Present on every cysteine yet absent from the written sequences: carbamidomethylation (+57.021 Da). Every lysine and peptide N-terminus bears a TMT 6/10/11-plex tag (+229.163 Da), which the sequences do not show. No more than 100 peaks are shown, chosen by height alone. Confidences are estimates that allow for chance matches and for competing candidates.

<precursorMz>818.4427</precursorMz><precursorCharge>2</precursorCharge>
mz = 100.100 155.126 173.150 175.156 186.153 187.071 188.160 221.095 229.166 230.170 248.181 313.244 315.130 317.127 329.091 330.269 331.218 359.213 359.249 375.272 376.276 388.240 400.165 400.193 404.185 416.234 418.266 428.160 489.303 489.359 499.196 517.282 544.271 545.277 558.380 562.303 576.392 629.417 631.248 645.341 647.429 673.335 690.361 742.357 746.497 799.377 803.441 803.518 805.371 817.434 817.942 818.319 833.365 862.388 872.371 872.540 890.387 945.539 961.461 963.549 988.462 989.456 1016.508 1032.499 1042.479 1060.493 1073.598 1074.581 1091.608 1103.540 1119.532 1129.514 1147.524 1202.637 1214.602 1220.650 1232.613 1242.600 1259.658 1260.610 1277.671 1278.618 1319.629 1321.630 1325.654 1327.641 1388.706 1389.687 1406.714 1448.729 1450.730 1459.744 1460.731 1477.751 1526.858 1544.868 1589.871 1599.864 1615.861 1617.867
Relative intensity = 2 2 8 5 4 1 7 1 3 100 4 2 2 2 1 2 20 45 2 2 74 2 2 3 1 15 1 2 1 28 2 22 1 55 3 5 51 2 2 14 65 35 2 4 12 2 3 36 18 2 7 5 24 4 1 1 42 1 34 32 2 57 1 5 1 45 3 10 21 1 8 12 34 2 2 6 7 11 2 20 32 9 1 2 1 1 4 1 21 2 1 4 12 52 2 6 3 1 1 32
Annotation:
ion	m/z
intact tag	230.17
y_1+	376.28
y_4+	647.43
b_7+	989.46
b_3+	545.28
y_3+	576.39
b_1+	359.21
b_8+	1060.49
b_6+	890.39
y_6+	803.52
b_4+	673.34
b_9+	1147.52
a_7+	961.46
y_7+	963.55
y_10+	1277.67
y_2+	489.36
b_5+	833.37
a_3+	517.28
y_8+	1091.61
a_1+	331.22
b_10+	1260.61
a_5+	805.37
b_2+	416.23
a_4+	645.34
y_5+	746.50
b_9-H2O+	1129.51
b_10-H2O+	1242.60
y_8-NH3+	1074.58
a_9+	1119.53
a_10+	1232.61
y_9+	1220.65
a_8+	1032.50
a_6+	862.39
y_8-H2O+	1073.60
y_3-H2O+	558.38
int. CGV	317.13
a_2+	388.24
y_10-H2O+	1259.66
y_4-H2O+	629.42
y_9-H2O+	1202.64
int. GEQ	315.13
y_1-NH3+	359.25
b_6-H2O+	872.37
y_7-H2O+	945.54
int. GE	187.07
b_8-H2O+	1042.48
Proposed sequence: EGEQCGVASLK
Confidence: 0.99
Other candidates: none
Mass error: +0.3 ppm
Bond coverage: 10 of 10
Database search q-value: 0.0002
Source protein: Uncharacterized protein SAV1921 (SAV1921, Q99SW6)
Species: Staphylococcus aureus
Order taken from the database: none

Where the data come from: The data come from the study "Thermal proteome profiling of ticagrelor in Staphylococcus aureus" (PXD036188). Organism(s): Staphylococcus aureus. Protein cleavage by trypsin. Measured on Q Exactive.